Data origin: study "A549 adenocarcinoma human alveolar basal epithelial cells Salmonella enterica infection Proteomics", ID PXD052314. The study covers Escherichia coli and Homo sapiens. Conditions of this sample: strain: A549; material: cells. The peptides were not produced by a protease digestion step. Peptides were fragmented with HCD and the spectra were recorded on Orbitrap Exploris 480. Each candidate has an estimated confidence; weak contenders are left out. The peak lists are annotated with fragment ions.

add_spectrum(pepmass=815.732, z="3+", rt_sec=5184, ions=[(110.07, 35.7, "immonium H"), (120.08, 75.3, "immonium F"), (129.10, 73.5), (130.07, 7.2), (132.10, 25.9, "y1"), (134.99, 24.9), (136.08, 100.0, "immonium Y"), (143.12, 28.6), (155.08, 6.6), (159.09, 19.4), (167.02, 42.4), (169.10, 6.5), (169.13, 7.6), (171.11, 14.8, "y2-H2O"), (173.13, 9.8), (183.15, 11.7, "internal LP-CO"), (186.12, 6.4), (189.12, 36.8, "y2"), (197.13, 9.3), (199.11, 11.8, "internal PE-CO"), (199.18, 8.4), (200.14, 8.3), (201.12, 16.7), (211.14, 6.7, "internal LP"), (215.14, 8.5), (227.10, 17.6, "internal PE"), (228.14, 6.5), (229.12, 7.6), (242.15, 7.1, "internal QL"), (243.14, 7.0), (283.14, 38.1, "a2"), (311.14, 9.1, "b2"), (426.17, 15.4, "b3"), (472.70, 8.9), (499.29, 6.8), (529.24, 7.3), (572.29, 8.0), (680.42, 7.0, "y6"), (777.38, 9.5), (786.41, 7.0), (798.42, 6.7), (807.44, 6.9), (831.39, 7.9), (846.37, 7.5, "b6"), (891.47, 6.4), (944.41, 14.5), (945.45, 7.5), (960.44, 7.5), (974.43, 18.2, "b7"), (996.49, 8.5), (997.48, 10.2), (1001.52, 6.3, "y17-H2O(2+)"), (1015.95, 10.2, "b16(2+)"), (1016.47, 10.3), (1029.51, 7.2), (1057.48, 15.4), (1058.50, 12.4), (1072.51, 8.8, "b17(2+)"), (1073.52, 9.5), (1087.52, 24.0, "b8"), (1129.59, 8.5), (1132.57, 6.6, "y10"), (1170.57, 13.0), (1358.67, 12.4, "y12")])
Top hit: YFDYKEQLPESAYMHQLLGL
Estimated probability: 0.99
Modified residues: none
Elemental formula: C114H165N25O33S
Calculated monoisotopic mass: 2444.1722 Da
Intensity explained: 50%
Bonds covered: 11 of 19
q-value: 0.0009
Protein's organism: Homo sapiens
Measured neutral mass: 2444.174 Da
Order not shown by the fragments: Y1-F2, Y4-E6, P9-E10, S11-M14, H15-Q16